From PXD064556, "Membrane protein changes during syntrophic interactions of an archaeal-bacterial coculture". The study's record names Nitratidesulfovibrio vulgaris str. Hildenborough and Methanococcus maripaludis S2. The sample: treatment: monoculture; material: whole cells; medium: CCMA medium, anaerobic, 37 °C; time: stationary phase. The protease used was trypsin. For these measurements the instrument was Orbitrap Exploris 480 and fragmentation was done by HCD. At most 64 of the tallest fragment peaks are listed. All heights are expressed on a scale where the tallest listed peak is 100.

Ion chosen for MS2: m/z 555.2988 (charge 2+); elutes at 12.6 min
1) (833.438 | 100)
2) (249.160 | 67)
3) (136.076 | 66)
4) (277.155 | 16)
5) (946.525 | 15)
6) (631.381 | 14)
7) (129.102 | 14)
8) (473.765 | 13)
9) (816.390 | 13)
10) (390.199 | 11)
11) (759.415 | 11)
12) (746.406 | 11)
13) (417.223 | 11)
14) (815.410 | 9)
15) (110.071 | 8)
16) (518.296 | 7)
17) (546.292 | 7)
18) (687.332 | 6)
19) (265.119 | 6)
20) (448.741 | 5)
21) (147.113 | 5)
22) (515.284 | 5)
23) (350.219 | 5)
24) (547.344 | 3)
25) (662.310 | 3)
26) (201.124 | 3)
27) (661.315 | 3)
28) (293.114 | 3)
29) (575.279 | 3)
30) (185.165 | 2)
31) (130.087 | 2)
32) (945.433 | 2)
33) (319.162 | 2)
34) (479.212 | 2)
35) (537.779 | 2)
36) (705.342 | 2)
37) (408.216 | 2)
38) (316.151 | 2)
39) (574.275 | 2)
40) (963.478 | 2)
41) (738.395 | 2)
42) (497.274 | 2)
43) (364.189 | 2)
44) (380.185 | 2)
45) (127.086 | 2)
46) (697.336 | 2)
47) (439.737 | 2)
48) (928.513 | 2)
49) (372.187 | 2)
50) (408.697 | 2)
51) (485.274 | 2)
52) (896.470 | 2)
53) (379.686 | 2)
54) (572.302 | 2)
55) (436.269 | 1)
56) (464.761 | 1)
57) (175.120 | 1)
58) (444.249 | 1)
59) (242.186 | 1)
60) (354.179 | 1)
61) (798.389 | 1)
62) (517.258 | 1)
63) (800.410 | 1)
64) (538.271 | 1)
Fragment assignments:
147.113,y1
319.162,y3
390.199,y4
518.296,y5
631.381,y6
746.406,y7
833.438,y8
417.223,y8^2
946.525,y9
473.765,y9^2
277.155,b2
364.189,b3
479.212,b4
963.478,b9
129.102,y1-18
130.087,y1-17
372.187,y4-18
408.216,y8-18^2
928.513,y9-18
464.761,y9-18^2
249.160,a2
546.292,precursor-18^2
201.124,int. LS
242.186,int. LK
316.151,int. LSD
444.249,int. SDLK
136.076,Imm-Y
Peptide: YLSDLKAGDK
How sure: secure
PTMs: none; Theoretical neutral mass: 1108.5764 Da; Precursor error: +5.9 ppm; Explained intensity: 76%; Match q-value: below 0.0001; From protein: 3-dehydroquinate synthase (aroB', Q6M1B0); Position in protein: 262-271; Taxon: Methanococcus maripaludis; Measured neutral mass: 1108.583 Da; Residues the ladder does not order: G8-D9